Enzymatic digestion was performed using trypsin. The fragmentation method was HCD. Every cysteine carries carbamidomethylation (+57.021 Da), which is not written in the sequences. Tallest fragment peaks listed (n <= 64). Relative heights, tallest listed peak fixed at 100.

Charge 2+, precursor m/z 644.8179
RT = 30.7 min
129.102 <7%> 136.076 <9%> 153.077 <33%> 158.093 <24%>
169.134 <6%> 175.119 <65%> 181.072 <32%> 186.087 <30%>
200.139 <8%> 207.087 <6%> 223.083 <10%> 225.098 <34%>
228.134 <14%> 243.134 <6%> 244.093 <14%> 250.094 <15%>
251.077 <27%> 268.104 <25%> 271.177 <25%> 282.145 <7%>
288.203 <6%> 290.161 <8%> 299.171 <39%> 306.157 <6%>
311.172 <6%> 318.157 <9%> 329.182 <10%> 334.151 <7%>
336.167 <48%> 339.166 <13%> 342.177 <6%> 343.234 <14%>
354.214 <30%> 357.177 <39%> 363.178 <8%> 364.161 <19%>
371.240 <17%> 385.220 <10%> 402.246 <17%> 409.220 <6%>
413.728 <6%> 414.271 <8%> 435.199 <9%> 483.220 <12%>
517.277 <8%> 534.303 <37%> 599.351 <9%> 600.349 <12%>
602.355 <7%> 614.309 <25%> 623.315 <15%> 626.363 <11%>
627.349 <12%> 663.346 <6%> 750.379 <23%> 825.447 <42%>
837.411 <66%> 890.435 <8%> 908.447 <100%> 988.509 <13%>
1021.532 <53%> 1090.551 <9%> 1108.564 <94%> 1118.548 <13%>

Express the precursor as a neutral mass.
1287.621 Da = 2 × (m/z − 1.00728).

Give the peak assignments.
imm(Y) = 136.076, a1 = 153.077, y1-NH3 = 158.093, y1 = 175.119, b1 = 181.072, b2-H2O = 250.094, b2 = 268.104, y3-NH3 = 354.214, b3-H2O = 363.178, y3 = 371.240, y4-NH3 = 517.277, y4 = 534.303, y5 = 663.346, y6 = 750.379, y7 = 837.411, y8-H2O = 890.435, y8 = 908.447, y9 = 1021.532, y10-H2O = 1090.551, y10 = 1108.564

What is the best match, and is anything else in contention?
[Carbamyl]-HSLASSEYPVR (near certain, 99%)
Further peaks fit a co-eluting peptide: NALYPEGQAPVK/2 at m/z 643.84, with b2 = 186.087, b3 = 299.171, y3 = 343.234, y4 = 414.271, y6 = 599.351, y8 = 825.447, y9 = 988.509